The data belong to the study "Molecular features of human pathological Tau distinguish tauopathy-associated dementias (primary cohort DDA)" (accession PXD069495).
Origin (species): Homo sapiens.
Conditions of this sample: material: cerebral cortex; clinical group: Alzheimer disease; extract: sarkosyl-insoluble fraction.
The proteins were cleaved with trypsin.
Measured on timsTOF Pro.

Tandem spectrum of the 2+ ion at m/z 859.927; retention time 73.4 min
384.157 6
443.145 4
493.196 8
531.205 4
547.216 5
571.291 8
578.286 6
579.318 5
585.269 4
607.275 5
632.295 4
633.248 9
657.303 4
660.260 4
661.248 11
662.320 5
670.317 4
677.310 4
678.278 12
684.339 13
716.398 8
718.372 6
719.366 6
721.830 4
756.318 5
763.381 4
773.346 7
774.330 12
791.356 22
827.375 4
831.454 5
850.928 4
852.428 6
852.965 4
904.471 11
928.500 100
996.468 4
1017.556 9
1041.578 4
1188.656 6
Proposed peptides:
  ANSEEFIPIFANNPR [highly likely, 90%]
PTMs: none | Matched intensity: 62% | Bonds covered: 6 of 14 | From protein: Vacuolar protein sorting-associated protein 11 homolog (VPS11, Q9H270) | Taxon: Homo sapiens | Neutral mass: 1717.839 Da | Order taken from the database: A1-E5, A11-R15
Matched peaks:
384.157 6 b4-H2O+
443.145 4 ?
493.196 8 int. SEEF
531.205 4 b5+
547.216 5 ?
571.291 8 y5+
578.286 6 ?
579.318 5 ?
585.269 4 ?
607.275 5 ?
632.295 4 ?
633.248 9 ?
657.303 4 ?
660.260 4 b6-H2O+
661.248 11 b6-NH3+
662.320 5 ?
670.317 4 ?
677.310 4 ?
678.278 12 b6+
684.339 13 ?
716.398 8 ?
718.372 6 y6+
719.366 6 ?
721.830 4 ?
756.318 5 ?
763.381 4 ?
773.346 7 b7-H2O+
774.330 12 b7-NH3+
791.356 22 b7+
827.375 4 ?
831.454 5 y7+
850.928 4 p-H2O++
852.428 6 ?
852.965 4 ?
904.471 11 ?
928.500 100 y8+
996.468 4 ?
1017.556 9 ?
1041.578 4 y9+
1188.656 6 y10+